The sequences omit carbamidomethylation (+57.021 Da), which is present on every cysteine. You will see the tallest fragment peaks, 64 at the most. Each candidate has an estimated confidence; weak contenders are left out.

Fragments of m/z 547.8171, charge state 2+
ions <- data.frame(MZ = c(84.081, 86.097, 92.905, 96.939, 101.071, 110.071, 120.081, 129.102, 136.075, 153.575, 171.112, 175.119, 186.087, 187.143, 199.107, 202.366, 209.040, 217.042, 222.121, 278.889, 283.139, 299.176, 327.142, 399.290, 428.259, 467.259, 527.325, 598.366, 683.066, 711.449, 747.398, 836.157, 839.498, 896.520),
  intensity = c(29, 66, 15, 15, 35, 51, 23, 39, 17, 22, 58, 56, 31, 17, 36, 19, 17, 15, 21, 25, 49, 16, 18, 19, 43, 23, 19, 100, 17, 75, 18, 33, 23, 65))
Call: TPGQIAVGPVR
Confidence in the match: 99%
Mods: none; Chemical formula: C48H83N15O14; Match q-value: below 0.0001; Protein match: Uncharacterized protein (NITMOv2_0599, A0A0K2G7X9); Residues: 131-141; Observed mass: 1093.620 Da
Identified fragments:
86.097,imm. L/I
101.071,imm. Q
171.112,a2+
175.119,y1+
186.087,int GQ
199.107,b2+
283.139,int PGQ
428.259,y4+
467.259,int PGQIA
527.325,y5+
598.366,y6+
711.449,y7+
839.498,y8+
896.520,y9+

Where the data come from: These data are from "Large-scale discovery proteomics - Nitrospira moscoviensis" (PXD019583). The sample was taken from Nitrospira moscoviensis. Sample conditions: run type: fraction series; strain: M-1; genome: NZ_CP011801.1; material: cells; medium: NOB mineral salts medium with nitrite; setting: membrane bioreactor, steady state; extract: soluble protein fraction, high pH reversed-phase fractionated; fraction: high pH fraction 8. Proteolysis: trypsin. The measurements were made on Q Exactive.